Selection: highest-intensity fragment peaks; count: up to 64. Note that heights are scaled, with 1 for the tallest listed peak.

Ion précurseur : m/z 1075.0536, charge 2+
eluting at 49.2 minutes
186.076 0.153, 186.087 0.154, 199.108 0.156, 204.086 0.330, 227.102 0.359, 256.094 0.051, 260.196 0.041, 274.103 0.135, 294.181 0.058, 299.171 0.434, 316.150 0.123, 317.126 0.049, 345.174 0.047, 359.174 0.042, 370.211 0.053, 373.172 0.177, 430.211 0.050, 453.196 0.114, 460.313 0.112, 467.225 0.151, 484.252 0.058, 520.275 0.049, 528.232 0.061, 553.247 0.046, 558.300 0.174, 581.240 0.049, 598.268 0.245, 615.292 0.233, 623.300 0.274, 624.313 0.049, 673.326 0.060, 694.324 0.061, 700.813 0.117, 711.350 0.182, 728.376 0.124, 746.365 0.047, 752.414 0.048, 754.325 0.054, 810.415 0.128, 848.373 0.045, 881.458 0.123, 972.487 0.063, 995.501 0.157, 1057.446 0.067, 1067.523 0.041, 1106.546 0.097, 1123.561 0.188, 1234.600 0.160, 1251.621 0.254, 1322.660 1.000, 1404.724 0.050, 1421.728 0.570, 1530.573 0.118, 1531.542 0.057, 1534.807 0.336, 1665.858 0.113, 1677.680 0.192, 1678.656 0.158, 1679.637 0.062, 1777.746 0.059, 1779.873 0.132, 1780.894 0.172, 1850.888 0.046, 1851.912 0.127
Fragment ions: b2 = 186.09 | y2 = 260.20 | b3 = 299.17 | int. ANM = 317.13 | int. NML = 359.17 | b4 = 370.21 | int. LANM = 430.21 | y4 = 460.31 | b5-NH3 = 467.23 | b5 = 484.25 | b6-NH3 = 598.27 | b6 = 615.29 | b7-NH3 = 711.35 | b7 = 728.38 | y6 = 752.41 | b8-NH3 = 810.42 | y7 = 881.46 | y8 = 995.50 | y9-NH3 = 1106.55 | y9 = 1123.56 | y10-NH3 = 1234.60 | y10 = 1251.62 | y11 = 1322.66 | y12 = 1421.73 | y13 = 1534.81 | y14 = 1665.86
Peptide candidates: {"NALANMLVAQQNEEYSLIK": "99%"}
Mods: none; Molecular formula: C93H153N25O31S; Error: +1.9 ppm; Backbone bonds with an ion: 14 of 18; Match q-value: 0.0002; Order not shown by the fragments: N1-A2, E14-Y15, S16-L17, I18-K19

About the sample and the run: Salivary glands of four mature females per species dissected, sonicated in extraction buffer, centrifuged; reduced, alkylated, 2D Clean-Up Kit, in-solution trypsin digestion; nanoLC-ESI Q Exactive Plus, positive mode. The sample: material: salivary glands (mature females); extract: soluble protein, trypsin digest. Cleavage enzyme: trypsin. Data were collected on Q Exactive Plus.